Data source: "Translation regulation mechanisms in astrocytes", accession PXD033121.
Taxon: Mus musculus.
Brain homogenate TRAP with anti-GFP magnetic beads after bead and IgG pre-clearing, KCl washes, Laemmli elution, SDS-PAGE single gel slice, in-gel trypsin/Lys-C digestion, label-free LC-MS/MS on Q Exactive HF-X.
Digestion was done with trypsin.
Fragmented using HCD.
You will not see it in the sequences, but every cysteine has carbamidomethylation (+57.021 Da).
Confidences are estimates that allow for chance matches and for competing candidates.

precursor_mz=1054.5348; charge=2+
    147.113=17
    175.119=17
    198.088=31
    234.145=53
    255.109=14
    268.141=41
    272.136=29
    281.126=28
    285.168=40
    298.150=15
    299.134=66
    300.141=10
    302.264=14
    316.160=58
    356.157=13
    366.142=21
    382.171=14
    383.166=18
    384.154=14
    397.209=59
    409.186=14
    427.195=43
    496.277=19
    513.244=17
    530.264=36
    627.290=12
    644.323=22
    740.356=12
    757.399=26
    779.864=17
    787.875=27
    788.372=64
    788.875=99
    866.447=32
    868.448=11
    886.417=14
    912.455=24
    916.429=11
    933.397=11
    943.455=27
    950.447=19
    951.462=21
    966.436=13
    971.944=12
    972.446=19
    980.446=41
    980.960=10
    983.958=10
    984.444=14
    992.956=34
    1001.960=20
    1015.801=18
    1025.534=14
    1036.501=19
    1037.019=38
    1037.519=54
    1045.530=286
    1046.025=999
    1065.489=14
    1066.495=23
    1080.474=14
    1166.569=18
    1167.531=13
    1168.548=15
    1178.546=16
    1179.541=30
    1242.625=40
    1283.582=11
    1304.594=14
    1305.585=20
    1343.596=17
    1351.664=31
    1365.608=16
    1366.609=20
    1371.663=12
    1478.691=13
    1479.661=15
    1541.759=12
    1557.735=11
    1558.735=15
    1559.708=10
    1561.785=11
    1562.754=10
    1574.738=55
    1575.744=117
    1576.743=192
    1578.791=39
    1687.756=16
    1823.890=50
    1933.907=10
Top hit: QRPGQGLEWIGEINPSNGR, 0.99
Elemental formula: C90H142N30O29; Theoretical neutral mass: 2107.0559 Da; Error: -0.4 ppm; Intensity explained: 52%; Cleavages seen: 9 of 18; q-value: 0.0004; Measured neutral mass: 2107.055 Da; Order taken from the database: Q1-R2, P3-Q5, G6-L7, W9-I10, G11-E12, P15-G18
Assignments:
* 175.119 = y1 +R
* 530.264 = y5
* 644.323 = y6 +N
* 757.399 = y7 +I
* 943.455 = y9 +GE
* 1242.625 = y11 +WI
* 1371.663 = y12 +E
* 1541.759 = y14 +GL
* 1823.890 = y17 +PGQ
* 912.455 = y17^2+
* 285.168 = b2 +QR
* 866.447 = b8
* 1351.664 = b12
* 1578.791 = b14 +IN
* 513.244 = y5-NH3
* 627.290 = y6-NH3
* 740.356 = y7-NH3
* 268.141 = b2-NH3
* 1561.785 = b14-NH3
* 1045.530 = precursor-H2O^2+
* 1046.025 = precursor-NH3^2+
* 281.126 = int(NPS-H2O)
* 299.134 = int(NPS)
* 356.157 = int(PSNG)